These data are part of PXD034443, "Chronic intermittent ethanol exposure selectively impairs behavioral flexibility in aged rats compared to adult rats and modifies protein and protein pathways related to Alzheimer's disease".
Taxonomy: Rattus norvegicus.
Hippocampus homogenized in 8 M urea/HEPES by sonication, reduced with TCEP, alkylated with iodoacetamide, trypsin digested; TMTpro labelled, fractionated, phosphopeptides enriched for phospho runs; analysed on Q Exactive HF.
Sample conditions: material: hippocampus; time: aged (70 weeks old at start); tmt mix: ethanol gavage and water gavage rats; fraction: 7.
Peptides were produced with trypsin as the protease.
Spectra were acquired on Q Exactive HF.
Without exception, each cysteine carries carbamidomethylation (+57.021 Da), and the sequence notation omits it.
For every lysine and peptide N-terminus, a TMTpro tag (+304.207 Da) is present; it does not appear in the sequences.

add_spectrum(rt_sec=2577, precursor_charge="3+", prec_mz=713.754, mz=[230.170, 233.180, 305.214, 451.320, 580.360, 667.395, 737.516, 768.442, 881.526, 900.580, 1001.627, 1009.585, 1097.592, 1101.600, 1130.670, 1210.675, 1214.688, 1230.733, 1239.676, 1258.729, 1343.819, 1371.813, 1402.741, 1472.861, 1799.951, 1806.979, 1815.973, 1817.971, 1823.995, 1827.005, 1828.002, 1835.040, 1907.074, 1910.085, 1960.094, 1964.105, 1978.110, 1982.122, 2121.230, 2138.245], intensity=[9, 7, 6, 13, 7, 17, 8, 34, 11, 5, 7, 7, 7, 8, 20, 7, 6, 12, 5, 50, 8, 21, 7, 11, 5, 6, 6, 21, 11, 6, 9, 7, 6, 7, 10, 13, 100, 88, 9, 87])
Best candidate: KYTEQITSEK
ID confidence: 0.99
Molecular formula: C77[13C]21H162N16[15N]6O29
Calculated mass: 2138.2405 Da
Share of listed intensity explained: 36%
Cleavages seen: 9 of 9
From protein: NADH dehydrogenase [ubiquinone] 1 alpha subcomplex subunit 5 (Ndufa5, Q63362)
Location: 46-55
Stretches of unproven order: none
Identified fragments: 1258.729: b5 | 768.442: y4 | 1371.813: b6 | 1130.670: b4 | 667.395: y3 | 451.320: y1 | 1230.733: a5 | 881.526: y5 | 1472.861: b7 | 737.516: b1 | 1343.819: a6 | 1402.741: y9 | 1001.627: b3 | 1009.585: y6 | 580.360: y2 | 305.214: whole tag | 1239.676: y8 | 900.580: b2